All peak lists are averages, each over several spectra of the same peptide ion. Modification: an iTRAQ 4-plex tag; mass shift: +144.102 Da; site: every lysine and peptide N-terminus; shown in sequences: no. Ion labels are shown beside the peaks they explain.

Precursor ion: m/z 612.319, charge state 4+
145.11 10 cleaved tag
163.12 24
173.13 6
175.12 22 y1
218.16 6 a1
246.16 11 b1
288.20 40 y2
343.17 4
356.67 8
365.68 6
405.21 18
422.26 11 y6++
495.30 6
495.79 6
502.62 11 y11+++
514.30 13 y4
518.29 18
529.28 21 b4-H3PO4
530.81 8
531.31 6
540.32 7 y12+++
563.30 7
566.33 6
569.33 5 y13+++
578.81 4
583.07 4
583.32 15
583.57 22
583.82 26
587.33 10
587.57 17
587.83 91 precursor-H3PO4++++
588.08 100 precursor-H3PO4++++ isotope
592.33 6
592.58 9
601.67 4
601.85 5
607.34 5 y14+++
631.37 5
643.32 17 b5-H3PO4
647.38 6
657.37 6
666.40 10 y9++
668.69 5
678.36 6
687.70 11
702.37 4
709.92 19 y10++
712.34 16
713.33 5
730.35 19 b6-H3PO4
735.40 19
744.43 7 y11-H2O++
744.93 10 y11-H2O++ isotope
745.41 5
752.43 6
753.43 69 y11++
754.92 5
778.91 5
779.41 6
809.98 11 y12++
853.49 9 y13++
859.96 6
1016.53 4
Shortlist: {"TVS(+79.97)DNSLSSSKEGKPELR": "90%", "T(+79.97)VSDNSLSSSKEGKPELR": "5%"}
Localization is not certain.
Theoretical neutral mass: 2445.2478 Da
Intensity explained: 59%
Cleavages seen: 11 of 17
Protein: Formin-binding protein 1 (Fnbp1, Q80TY0)
Protein positions: 294-311
Taxon: Mus musculus
Order taken from the database: V2-D4, S10-E12, G13-K14, P15-E16

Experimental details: Sample from Mus musculus. Which fragmentation method? HCD.